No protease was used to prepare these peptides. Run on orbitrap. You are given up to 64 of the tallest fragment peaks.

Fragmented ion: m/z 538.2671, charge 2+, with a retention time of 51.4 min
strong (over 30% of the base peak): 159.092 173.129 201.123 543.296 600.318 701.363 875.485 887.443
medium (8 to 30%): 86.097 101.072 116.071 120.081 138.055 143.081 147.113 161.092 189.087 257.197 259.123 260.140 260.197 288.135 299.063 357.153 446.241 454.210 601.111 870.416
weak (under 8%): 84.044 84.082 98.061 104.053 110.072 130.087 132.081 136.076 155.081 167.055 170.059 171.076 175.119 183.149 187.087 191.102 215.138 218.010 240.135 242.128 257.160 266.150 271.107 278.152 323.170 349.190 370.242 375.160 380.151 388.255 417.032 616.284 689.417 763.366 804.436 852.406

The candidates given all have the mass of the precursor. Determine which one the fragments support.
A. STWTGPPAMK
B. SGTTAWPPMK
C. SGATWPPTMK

Choose A, STWTGPPAMK. Matches among the b and y ions: 9 for A, 2 for B and 2 for C.

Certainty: confident, 99%
Fragment ions: 84.082 immonium K-NH3 | 104.053 immonium M | 130.087 y1-NH3 | 147.113 y1 | 155.081 internal GP | 159.092 immonium W | 161.092 a2 | 171.076 b2-H2O | 189.087 b2 | 260.140 internal TW-CO | 266.150 internal PPA | 278.152 y2 | 288.135 internal TW | 323.170 internal GPPA | 349.190 y3 | 357.153 b3-H2O | 446.241 y4 | 543.296 y5 | 600.318 y6 | 701.363 y7 | 870.416 y8-NH3 | 887.443 y8